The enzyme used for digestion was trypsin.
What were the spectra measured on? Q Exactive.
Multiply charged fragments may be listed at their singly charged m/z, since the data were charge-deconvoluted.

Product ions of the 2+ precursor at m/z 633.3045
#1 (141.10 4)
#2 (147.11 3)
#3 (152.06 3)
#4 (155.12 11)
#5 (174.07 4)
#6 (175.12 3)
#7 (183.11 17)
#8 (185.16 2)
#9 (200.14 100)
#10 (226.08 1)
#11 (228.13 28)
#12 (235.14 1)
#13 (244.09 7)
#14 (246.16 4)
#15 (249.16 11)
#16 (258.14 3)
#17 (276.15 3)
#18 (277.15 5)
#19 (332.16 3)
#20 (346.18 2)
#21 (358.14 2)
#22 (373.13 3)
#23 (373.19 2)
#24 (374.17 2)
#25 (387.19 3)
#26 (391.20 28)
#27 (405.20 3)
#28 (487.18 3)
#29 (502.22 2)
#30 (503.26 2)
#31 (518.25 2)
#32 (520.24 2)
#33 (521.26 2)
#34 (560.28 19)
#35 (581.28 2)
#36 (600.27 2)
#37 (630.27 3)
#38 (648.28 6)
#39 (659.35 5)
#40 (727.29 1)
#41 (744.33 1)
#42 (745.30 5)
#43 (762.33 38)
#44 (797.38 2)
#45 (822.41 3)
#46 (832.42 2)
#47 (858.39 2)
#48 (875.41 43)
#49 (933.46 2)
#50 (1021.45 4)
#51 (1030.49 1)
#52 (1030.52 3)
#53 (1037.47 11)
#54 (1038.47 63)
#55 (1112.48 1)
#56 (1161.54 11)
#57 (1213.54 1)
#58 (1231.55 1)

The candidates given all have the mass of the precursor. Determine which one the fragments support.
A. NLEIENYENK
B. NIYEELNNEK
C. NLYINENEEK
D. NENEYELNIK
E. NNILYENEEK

C, which is NLYINENEEK. For the b and y ions, the match counts are 3 for A, 7 for B, 9 for C, 4 for D and 4 for E.

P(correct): 0.99
Assignments: 200.14 (a2), 1038.47 (y8), 875.41 (y7), 762.33 (y6), 391.20 (b3), 228.13 (b2), 249.16 (internal-LY-CO), 244.09 (internal-NE), 648.28 (y5), 745.30 (y6-NH3), 277.15 (internal-LY), 1021.45 (y8-NH3), 276.15 (y2), 258.14 (y2-H2O), 387.19 (y3-H2O), 487.18 (internal-NENE), 147.11 (y1), 373.13 (internal-ENE), 405.20 (y3), 630.27 (y5-H2O), 373.19 (b3-H2O), 520.24 (internal-YINE), 358.14 (internal-NEN), 502.22 (y4-NH3), 374.17 (b3-NH3), 226.08 (internal-NE-H2O)